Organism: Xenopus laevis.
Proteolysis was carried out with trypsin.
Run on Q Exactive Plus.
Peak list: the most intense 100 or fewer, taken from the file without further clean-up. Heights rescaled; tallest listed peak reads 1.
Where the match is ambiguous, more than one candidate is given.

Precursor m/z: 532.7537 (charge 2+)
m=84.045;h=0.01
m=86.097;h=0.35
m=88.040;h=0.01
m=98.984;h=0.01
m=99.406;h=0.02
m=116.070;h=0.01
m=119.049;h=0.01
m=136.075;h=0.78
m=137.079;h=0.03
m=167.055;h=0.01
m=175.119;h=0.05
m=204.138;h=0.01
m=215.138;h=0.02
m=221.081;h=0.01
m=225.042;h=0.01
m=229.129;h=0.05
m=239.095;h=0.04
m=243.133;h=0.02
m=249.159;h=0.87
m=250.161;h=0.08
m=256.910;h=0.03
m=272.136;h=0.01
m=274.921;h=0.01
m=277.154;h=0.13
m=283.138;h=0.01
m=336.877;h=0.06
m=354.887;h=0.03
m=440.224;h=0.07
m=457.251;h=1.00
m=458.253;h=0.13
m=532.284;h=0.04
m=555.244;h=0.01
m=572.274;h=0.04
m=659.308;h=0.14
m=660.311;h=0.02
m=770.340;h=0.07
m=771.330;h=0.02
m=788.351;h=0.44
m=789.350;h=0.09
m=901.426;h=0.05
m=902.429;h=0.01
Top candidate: YIESDPANR
Confidence: high
Elemental formula: C45H69N13O17; Monoisotopic mass: 1063.4934 Da; Mass error: -0.6 ppm; Explained intensity: 92%; Cleavages seen: 5 of 8; Measured neutral mass: 1063.493 Da; Order not shown by the fragments: Y1-I2, P6-N8
Peaks accounted for: E-H2O immonium 84.045 | L/I immonium 86.097 | D immonium 88.040 | Y immonium 136.075 | Y immonium M+1 137.079 | y1 175.119 | internal IE-CO 215.138 | y4^2 229.129 | internal IE 243.133 | a2 249.159 | a2 M+1 250.161 | y2-NH3 272.136 | b2 277.154 | internal PAN 283.138 | y4-NH3 440.224 | y4 457.251 | y4 M+1 458.253 | y5 572.274 | y6 659.308 | y6 M+1 660.311 | y7-H2O 770.340 | y7-NH3 771.330 | y7 788.351 | y7 M+1 789.350